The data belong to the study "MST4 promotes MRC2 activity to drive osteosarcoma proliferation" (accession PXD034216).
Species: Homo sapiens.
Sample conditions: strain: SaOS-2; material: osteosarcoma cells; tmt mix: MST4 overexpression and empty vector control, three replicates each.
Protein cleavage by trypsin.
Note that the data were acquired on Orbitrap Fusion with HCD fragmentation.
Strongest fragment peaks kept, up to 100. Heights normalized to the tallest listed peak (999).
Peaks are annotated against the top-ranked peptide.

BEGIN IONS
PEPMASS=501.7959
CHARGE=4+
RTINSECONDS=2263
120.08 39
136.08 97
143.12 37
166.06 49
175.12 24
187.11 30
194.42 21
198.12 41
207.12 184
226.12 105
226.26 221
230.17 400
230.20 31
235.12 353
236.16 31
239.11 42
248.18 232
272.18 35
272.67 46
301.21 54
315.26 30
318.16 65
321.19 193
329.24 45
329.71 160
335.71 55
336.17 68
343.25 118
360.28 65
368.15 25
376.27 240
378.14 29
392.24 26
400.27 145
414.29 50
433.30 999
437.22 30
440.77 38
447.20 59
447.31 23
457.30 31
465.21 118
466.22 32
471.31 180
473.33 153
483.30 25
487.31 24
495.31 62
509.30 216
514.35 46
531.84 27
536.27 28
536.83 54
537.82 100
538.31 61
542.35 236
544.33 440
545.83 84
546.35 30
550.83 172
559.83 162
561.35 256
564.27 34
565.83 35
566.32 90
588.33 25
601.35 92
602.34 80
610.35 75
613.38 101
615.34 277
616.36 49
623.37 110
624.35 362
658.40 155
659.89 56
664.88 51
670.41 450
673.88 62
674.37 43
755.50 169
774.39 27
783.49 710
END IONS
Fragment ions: 433.30 y2+, 783.49 b6+, 670.41 b5+, 544.33 y3-NH3+, 230.17 tag ion, 624.35 b10++, 235.12 int. PH, 615.34 b10-H2O++, 561.35 y3+, 376.27 y1+, 542.35 b3+, 509.30 b8++, 321.19 y4-NH3++, 207.12 int. PH-CO, 471.31 b2+, 550.83 b9-H2O++, 559.83 b9++, 329.71 y4++, 658.40 y4+, 465.21 int. PHTE, 343.25 b1+, 226.12 int. PQ, 613.38 b4+, 602.34 y9-H2O++, 336.17 int. PHT, 318.16 int. PHT-H2O, 673.88 b11++, 664.88 b11-H2O++, 272.67 y3-NH3++, 239.11 int. HT, 198.12 int. PQ-CO, 564.27 int. PHTEV, 315.26 a1+, 368.15 int. HTE
Sequences that fit:
#1 (tmt)-LQAAGLPHTEVPQGK(tmt) (99%)
PTMs: a TMT 6/10/11-plex tag on the N-terminus and a TMT 6/10/11-plex tag on K15; Calculated mass: 2003.1570 Da; Matched intensity: 70%; Species: Homo sapiens; Neutral mass: 2003.154 Da; Order not shown by the fragments: P7-H8